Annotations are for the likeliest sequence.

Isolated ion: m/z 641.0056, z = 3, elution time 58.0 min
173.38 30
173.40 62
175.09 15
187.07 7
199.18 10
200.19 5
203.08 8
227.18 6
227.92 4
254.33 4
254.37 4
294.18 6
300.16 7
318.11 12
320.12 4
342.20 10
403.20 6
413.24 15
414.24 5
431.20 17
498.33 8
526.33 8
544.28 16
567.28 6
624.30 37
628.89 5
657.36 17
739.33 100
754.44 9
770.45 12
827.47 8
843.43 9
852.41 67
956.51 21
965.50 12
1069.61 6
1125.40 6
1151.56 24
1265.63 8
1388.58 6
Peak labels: [(739.33, "y7"), (852.41, "y8"), (624.30, "y6"), (1151.56, "y11"), (956.51, "b9"), (657.36, "b6"), (431.20, "b4"), (544.28, "b5"), (175.09, "a2"), (413.24, "internal LLGE"), (965.50, "y9"), (770.45, "b7"), (318.11, "b3"), (342.20, "internal DLI"), (199.18, "internal LI-CO"), (827.47, "b8"), (203.08, "b2"), (187.07, "internal GE"), (300.16, "internal LGE"), (567.28, "y5"), (294.18, "y2"), (403.20, "a4"), (227.18, "internal LI")]
Best candidate: AMDLILLGELIDGSDAFK (confidence 99%)
Molecular formula: C86H141N19O28S
Calculated mass: 1919.9914 Da
Mass error: +1.8 ppm
Share of listed intensity explained: 70%
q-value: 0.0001
Source protein: 1,2-epoxyphenylacetyl-CoA isomerase (paaG1, A0A0D8FU83)
Position in protein: 166-183
Organism: Ferrimicrobium acidiphilum
Residues whose order the peaks leave open: A1-M2, S14-A16, F17-K18

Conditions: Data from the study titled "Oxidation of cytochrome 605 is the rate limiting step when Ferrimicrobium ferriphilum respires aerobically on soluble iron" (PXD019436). The sample was sourced from Ferrimicrobium acidiphilum DSM 19497. Sample details: run type: fraction series; strain: DSM 19497; material: cells; fraction: basic reverse phase fraction 02. Proteins were digested with trypsin. The instrument was Orbitrap Fusion, and the fragmentation method was HCD.